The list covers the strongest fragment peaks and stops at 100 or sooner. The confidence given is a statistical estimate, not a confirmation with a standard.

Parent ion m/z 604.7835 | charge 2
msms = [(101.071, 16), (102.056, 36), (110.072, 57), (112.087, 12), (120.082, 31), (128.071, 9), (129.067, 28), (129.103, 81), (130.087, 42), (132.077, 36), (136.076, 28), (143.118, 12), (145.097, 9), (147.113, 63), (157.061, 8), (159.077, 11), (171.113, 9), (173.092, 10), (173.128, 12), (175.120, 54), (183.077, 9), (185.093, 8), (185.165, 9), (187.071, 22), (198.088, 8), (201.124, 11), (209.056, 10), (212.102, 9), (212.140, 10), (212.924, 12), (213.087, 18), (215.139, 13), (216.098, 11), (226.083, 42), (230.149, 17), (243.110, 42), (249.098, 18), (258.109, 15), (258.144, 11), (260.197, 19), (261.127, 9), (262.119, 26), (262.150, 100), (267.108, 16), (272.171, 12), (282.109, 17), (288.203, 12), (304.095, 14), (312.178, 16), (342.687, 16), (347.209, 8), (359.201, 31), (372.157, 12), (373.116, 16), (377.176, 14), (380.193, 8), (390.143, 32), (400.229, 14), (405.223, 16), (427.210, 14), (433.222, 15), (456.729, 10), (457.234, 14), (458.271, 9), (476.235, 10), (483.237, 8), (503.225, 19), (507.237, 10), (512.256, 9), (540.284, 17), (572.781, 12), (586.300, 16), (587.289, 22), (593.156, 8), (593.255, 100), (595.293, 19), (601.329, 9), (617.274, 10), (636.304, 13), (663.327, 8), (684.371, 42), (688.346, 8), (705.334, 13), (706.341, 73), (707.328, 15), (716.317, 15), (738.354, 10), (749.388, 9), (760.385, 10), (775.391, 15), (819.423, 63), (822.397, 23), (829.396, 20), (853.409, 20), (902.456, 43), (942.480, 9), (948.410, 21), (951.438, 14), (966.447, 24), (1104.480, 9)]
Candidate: NQM[Oxidation]LISEDSR (prob. 99%)
Theoretical neutral mass: 1207.5503 Da; Share of listed intensity explained: 34%; Observed mass: 1207.552 Da; Order taken from the database: N1-Q2, S6-E7
Assigned peaks:
* 262.15 = y2
* 593.26 = y5
* 706.34 = y6
* 819.42 = y7
* 175.12 = y1
* 902.46 = y8-CH4SO
* 226.08 = b2-NH3
* 243.11 = b2
* 102.06 = immonium E
* 390.14 = b3
* 966.45 = y8
* 503.23 = b4
* 373.12 = b3-NH3
* 101.07 = immonium Q
* 377.18 = y3
* 112.09 = immonium R-NH3
* 572.78 = precursor-CH4SO(2+)

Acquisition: The sample comes from Homo sapiens. Sample conditions: strain: U-2 OS; material: cells. The proteins were cleaved with trypsin. Instrument = Q Exactive HF; fragmentation = HCD.